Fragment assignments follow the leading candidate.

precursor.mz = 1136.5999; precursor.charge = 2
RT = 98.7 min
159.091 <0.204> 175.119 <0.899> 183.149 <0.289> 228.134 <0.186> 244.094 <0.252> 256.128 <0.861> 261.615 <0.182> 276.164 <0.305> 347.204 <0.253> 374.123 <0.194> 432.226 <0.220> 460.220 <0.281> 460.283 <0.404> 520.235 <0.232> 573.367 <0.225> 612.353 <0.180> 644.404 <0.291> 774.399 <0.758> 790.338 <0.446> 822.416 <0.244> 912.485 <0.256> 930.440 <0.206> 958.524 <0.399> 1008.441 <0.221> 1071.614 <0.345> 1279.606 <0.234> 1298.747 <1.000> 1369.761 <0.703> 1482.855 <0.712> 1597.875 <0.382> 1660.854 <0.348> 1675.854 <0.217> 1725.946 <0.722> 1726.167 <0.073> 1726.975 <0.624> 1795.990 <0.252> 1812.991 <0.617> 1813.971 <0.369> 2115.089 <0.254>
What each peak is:
- 175.119: y1 +R
- 276.164: y2 +T
- 347.204: y3 +A
- 460.283: y4 +L
- 573.367: y5 +I
- 644.404: y6 +A
- 958.524: y9 +NEA
- 1071.614: y10 +L
- 1298.747: y12 +NL
- 1369.761: y13 +A
- 1482.855: y14 +L
- 1597.875: y15 +D
- 1725.946: y17 +GA
- 1812.991: y18 +S
- 256.128: b2 +(cam)-TP
- 460.220: b4 +GF
- 790.338: b8
- 228.134: a2
- 244.094: int(NE)
Peptide call: (cam)-TPGFSGADLANLLNEAAILATR, probability 0.50

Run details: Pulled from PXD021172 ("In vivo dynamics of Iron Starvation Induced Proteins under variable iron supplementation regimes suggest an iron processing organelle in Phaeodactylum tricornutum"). Sample: Phaeodactylum tricornutum. Sample details: material: cells. Digestion was done with trypsin. Measurements were performed with Q Exactive Plus as the instrument.